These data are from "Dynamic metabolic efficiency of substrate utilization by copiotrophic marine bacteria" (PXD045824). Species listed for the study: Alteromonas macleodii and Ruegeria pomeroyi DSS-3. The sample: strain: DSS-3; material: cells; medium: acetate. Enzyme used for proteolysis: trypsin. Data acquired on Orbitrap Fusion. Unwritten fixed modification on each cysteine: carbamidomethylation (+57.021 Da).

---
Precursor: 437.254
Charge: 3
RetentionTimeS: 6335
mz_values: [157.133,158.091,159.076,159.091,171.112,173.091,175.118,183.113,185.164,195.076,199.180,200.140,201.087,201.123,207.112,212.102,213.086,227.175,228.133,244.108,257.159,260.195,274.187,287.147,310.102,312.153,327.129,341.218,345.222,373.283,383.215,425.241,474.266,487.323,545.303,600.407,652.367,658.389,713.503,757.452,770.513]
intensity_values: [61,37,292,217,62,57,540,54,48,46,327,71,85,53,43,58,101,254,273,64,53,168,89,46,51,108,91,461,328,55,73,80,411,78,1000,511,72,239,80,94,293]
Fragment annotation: y1 (175.118), y2 (274.187), y3 (345.222), y4 (474.266), y5 (545.303), y6 (658.389), y7 (757.452), b2 (227.175), b3 (341.218), b6 (652.367), y1-NH3 (158.091), y2-NH3 (257.159), a2 (199.180), AV internal (171.112), AE-CO internal (173.091), LN-CO internal (200.140), AE internal (201.087), NP internal (212.102), PD internal (213.086), LN internal (228.133), PDV internal (312.153), NPD internal (327.129), PDVL internal (425.241)
Leading candidate: LLNPDVLAEAVR
Confidence: 99%
Alternative assignments: -
PTMs: none; Chemical formula: C58H100N16O18; Intensity explained: 69%; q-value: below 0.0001; Taxon: Ruegeria pomeroyi; Residues whose order the peaks leave open: P4-D5
Likely co-fragmented peptide: TGILNLLK (2+, m/z 436.28): b2 (159.076), y2 (260.195), y3 (373.283), y4 (487.323), y5 (600.407), y7 (770.513)